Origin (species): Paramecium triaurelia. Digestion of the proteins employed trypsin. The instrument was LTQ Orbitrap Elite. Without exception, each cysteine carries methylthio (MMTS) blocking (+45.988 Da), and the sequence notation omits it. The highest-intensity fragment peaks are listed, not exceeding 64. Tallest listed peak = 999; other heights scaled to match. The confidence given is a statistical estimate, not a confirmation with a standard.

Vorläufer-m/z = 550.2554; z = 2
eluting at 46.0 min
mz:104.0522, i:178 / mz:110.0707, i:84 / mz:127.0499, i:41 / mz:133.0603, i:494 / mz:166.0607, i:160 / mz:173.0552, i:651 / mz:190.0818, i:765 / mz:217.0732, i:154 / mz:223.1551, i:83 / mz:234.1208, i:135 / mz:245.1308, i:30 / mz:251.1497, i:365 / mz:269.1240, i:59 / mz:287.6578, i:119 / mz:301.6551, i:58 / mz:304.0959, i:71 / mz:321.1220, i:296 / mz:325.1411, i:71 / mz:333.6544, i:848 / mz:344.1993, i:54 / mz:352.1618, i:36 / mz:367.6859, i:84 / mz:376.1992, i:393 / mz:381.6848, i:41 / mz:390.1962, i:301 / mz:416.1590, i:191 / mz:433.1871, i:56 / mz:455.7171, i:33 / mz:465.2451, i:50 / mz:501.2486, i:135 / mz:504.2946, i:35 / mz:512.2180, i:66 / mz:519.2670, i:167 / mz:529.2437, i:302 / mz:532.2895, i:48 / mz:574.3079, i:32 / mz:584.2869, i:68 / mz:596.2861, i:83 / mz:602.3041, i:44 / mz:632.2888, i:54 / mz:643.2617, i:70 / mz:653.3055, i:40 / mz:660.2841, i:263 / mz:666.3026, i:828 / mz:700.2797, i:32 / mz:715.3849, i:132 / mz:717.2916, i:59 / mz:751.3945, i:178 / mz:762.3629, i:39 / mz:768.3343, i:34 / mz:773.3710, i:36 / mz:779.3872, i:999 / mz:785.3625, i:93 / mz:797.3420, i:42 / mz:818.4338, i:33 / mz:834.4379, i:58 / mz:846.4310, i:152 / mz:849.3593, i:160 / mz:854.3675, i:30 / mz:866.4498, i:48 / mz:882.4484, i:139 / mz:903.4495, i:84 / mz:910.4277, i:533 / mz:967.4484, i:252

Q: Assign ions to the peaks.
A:
y1 +N: 133.0603
y2 +G: 190.0818
y3 +M: 321.1220
y8: 849.3593
b2 +IH: 251.1497
b5 +PGN: 519.2670
b6 +M(ox): 666.3026
b6 2+: 333.6544
b7 +L: 779.3872
b7 2+: 390.1962
b8 +M: 910.4277
b8 2+: 455.7171
b9 +G: 967.4484
y2-NH3: 173.0552
y3-NH3: 304.0959
y8-CH4SO: 785.3625
b6-CH4SO: 602.3041
b6-NH3 2+: 325.1411
b7-CH4SO: 715.3849
b7-NH3: 762.3629
b7-NH3 2+: 381.6848
b8-CH4SO: 846.4310
b9-CH4SO: 903.4495
a2: 223.1551
a7: 751.3945
LM internal: 245.1308
PGN internal: 269.1240
PGNM(ox) internal: 416.1590
PGNM(ox)L internal: 529.2437
PGNM(ox)LM internal: 660.2841
imm(M): 104.0522
imm(H): 110.0707

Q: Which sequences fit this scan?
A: IHPGNM(ox)LMGN
Confidence: 95%
Also possible: none

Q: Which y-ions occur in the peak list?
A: y1, y2, y3 and y8.

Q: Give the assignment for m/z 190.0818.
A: That peak, m/z 190.0818, is y2: the last 2 residues (GN), charge 1+.

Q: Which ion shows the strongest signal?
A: m/z: 779.3872 | Ion: b7 | Description: the first 7 residues (IHPGNML), charge 1+